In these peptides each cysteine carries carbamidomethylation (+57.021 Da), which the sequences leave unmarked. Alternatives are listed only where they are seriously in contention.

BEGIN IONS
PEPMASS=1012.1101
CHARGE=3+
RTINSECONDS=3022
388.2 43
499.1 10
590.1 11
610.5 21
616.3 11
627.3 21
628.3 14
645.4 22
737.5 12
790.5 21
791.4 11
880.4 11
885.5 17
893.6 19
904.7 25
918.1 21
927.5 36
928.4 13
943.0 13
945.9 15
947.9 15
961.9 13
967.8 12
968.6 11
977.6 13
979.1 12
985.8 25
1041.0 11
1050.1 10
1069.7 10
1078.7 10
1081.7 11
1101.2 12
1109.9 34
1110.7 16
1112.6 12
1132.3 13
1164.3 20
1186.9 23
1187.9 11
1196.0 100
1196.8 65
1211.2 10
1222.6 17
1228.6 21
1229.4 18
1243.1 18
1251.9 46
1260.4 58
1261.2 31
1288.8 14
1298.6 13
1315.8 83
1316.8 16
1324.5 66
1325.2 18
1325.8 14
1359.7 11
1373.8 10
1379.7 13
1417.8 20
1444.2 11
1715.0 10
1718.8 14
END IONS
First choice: NSWQEGDTYACVVM[Oxidation]HEALHNHYTQK, probability 90%
Modified residues: oxidation on M14 | Elemental formula: C130H188N38O43S2 | Calculated monoisotopic mass: 3033.3134 Da | Explained intensity: 34% | Cleavages seen: 7 of 24
Assigned peaks:
388.2  b3
627.3  b5-H2O
645.4  b5
790.5  y6
791.4  y6 M+1
927.5  y7
928.4  y7 M+1
977.6  y16^2+
1050.1  y17-H2O^2+
1109.9  y18^2+
1196.0  y20^2+
1260.4  y21^2+
1324.5  y22^2+
1359.7  y11-H2O

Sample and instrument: The origin of the sample is Ovis aries. Recorded for this sample: strain: Ile-de-France; material: granulosa cells from preovulatory follicles; fraction: gel band 2. The proteins were cleaved with trypsin. Which instrument? LTQ Orbitrap Velos. Fragment tolerance: 0.5 m/z.